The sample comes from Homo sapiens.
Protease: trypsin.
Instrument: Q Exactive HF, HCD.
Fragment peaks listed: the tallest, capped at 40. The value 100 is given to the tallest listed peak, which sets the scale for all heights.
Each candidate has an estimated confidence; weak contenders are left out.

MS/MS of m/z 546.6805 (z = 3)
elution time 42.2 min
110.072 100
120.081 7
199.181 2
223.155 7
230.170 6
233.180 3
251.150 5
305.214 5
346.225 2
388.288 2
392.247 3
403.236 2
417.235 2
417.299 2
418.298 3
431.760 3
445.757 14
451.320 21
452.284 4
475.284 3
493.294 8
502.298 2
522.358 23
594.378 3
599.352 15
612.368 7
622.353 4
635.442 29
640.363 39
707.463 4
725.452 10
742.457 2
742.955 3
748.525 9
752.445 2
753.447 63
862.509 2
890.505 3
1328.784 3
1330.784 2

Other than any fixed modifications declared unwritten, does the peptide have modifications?
Yes. To report: a TMTpro tag on the N-terminus and a TMTpro tag on K9.

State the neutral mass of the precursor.
From (m/z − 1.00728) × 3 we get 1637.020 Da.

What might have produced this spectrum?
{"[TMTpro]-STFLHILAK[TMTpro]": "99%"}

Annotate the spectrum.
y_1 (451.320) | y_2 (522.358) | y_3 (635.442) | y_4 (748.525) | b_1 (392.247) | b_2 (493.294) | b_3 (640.363) | b_4 (753.447) | b_5 (890.505) | b_5++ (445.757) | b_6++ (502.298) | b_2-H2O (475.284) | b_3-H2O (622.353) | a_3 (612.368) | a_4 (725.452) | a_5 (862.509) | int. LH-CO (223.155) | int. LH (251.150) | imm H (110.072) | imm F (120.081) | cleaved tag (305.214)

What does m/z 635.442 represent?
The signal at m/z 635.442 is annotated y_3: the last 3 residues (LAK), charge 1+.